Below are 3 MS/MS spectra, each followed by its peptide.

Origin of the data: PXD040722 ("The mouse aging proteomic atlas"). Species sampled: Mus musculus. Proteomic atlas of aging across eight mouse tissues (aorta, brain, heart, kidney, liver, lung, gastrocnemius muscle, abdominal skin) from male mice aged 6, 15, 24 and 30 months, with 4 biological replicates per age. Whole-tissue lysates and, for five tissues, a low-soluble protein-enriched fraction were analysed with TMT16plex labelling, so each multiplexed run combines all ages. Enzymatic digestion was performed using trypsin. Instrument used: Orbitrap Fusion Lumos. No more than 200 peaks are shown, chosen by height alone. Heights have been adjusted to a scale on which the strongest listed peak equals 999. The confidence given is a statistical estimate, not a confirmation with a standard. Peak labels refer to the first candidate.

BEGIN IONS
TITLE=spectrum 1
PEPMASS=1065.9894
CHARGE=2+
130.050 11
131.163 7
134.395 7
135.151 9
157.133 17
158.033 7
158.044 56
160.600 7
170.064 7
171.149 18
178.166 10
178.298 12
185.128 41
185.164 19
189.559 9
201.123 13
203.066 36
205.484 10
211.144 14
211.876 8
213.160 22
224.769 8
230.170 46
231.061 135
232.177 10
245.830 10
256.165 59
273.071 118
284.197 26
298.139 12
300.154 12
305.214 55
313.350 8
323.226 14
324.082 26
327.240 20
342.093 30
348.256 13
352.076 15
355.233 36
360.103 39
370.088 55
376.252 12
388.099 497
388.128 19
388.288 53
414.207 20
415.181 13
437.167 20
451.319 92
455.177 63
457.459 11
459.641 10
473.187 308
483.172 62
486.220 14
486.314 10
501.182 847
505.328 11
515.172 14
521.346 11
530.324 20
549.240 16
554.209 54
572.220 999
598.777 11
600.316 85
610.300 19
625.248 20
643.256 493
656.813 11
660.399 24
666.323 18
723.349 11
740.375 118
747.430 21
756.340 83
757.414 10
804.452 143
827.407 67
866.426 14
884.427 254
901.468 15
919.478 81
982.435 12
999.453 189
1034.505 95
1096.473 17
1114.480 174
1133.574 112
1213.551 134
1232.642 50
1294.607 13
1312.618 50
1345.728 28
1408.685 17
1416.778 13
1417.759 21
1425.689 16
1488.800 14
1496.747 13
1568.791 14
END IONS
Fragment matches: tag reporter 135.151 | internal-IA-CO 157.133 | b(1) 158.044 | internal-IA 185.128 | internal-LV-CO 185.164 | internal-DD-CO 203.066 | internal-LV 213.160 | internal-DD 231.061 | internal-IAA 256.165 | b(2) 273.071 | internal-ALV 284.197 | internal-DIA 300.154 | cleaved tag 305.214 | internal-AALV 355.233 | a(3) 360.103 | b(3)-H2O 370.088 | b(3) 388.099 | internal-DDIA 415.181 | y(1) 451.319 | a(4) 473.187 | b(4)-H2O 483.172 | b(4) 501.182 | b(5)-H2O 554.209 | b(5) 572.220 | y(2) 600.316 | b(6)-H2O 625.248 | b(6) 643.256 | y(4)-CH4SO 740.375 | b(7) 756.340 | y(5)-CH4SO 827.407 | y(6)-CH4SO 884.427
Candidate sequences: {"[+42.0106]-DDDIAALVVDNGSGM[+15.9949]C[+45.9877]K[+304.2071]": "90%"}

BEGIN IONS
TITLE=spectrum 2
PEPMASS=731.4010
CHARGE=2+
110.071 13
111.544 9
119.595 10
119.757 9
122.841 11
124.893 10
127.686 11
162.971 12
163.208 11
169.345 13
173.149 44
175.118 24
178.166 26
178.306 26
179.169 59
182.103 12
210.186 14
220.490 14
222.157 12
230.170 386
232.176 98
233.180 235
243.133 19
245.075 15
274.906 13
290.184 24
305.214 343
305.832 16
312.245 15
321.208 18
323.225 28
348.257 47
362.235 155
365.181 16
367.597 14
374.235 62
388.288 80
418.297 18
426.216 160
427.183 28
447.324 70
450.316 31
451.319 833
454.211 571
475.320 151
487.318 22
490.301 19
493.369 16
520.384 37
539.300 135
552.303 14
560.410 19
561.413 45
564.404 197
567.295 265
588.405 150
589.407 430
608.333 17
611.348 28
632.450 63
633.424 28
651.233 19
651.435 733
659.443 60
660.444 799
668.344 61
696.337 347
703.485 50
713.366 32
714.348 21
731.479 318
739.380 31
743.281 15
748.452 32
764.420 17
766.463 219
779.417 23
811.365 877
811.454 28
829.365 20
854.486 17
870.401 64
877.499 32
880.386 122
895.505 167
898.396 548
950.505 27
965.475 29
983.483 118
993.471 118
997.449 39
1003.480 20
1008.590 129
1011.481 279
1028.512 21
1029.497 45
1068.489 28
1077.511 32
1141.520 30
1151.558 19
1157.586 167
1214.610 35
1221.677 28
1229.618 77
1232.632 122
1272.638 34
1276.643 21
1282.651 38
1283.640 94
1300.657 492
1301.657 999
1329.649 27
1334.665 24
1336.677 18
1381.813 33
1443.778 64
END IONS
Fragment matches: internal-IE 243.133 | internal-ED 245.075 | cleaved tag 305.214 | a(1) 426.216 | y(1) 451.319 | b(1) 454.211 | a(2) 539.300 | y(2) 564.404 | b(2) 567.295 | y(3)-H2O 633.424 | y(3) 651.435 | a(3) 668.344 | b(3) 696.337 | y(4)-H2O 748.452 | y(4) 766.463 | b(4) 811.365 | a(5) 870.401 | y(5)-H2O 877.499 | b(5)-H2O 880.386 | y(5) 895.505 | b(5) 898.396 | a(6) 983.483 | b(6)-H2O 993.471 | y(6) 1008.590 | b(6) 1011.481
Candidate sequences: {"[+304.2071]-C[+45.9877]IEDSIK[+304.2071]": "90%"}

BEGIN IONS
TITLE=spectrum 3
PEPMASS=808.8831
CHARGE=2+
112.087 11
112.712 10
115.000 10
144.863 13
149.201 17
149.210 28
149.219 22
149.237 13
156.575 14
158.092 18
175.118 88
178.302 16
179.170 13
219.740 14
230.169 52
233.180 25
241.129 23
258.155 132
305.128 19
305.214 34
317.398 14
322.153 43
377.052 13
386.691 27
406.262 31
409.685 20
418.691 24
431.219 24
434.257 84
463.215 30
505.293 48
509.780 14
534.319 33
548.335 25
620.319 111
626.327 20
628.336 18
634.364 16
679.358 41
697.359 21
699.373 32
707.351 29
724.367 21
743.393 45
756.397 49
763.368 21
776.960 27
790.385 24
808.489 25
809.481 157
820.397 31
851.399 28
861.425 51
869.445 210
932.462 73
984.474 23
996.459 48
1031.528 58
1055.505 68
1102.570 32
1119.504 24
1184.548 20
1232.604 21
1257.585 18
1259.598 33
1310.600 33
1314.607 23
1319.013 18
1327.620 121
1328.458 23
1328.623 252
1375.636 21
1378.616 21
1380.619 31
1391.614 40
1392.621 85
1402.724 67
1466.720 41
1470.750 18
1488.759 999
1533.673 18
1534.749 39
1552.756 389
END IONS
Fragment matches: Imm-R-NH3 112.087 | y(1)-NH3 158.092 | y(1) 175.118 | y(2)-CH4SO 258.155 | y(2)-NH3 305.128 | cleaved tag 305.214 | y(2) 322.153 | a(1) 406.262 | b(1) 434.257 | b(2) 505.293 | b(3) 620.319 | y(6)-CH4SO 628.336 | a(4) 679.358 | y(7)-CH4SO 699.373 | b(4) 707.351 | y(7) 763.368 | b(5)-CH4SO 790.385 | b(6)-CH4SO 861.425 | b(7)-CH4SO 932.462 | b(7) 996.459 | b(8)-CH4SO 1031.528 | b(9)-CH4SO 1102.570 | y(11)-CH4SO 1119.504
Candidate sequences: {"(tmtpro)-EADSM(ox)AAVAEM(ox)R": "90%"}
Chemical formula: C58[13C]7H110N16[15N]2O25S2
Monoisotopic mass: 1615.7506 Da
Mass error: +0.6 ppm
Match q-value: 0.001